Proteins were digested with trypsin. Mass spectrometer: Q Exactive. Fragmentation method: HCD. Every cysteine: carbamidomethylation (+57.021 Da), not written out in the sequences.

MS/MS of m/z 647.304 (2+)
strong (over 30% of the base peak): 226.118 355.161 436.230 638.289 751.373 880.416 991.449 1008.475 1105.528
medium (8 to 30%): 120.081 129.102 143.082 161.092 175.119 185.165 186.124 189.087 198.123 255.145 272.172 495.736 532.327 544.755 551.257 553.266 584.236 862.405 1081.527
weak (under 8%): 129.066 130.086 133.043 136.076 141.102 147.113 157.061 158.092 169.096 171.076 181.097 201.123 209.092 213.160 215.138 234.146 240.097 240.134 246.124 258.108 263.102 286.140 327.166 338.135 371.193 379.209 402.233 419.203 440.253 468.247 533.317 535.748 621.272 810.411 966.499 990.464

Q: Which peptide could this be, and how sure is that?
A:
1. STPQEISDGGFR - 99%

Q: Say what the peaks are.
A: F immonium 120.081, y1-NH3 158.092, a2 161.092, b2-H2O 171.076, y1 175.119, b2 189.087, internal PQ-CO 198.123, internal IS 201.123, internal PQ 226.118, internal QE-H2O 240.097, internal QE 258.108, b3 286.140, internal TPQ 327.166, internal PQE 355.161, internal QEI 371.193, y3 379.209, y4-NH3 419.203, y4 436.230, internal PQEI 468.247, y9-H2O 2+ 495.736, y10-NH3 2+ 544.755, y5 551.257, y10 2+ 553.266, y6 638.289, y7 751.373, y8-H2O 862.405, y8 880.416, y9-H2O 990.464, y9-NH3 991.449, y9 1008.475, y10 1105.528

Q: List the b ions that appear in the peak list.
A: b2 and b3.

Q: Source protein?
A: Protein-glutamine gamma-glutamyltransferase 4 (Tgm4, Q8BZH1), residues 338 to 349.

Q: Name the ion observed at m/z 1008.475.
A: The ion at m/z 1008.475 is y9, corresponding to the last 9 residues (QEISDGGFR), charge 1+.

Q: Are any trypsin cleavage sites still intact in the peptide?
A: No missed sites.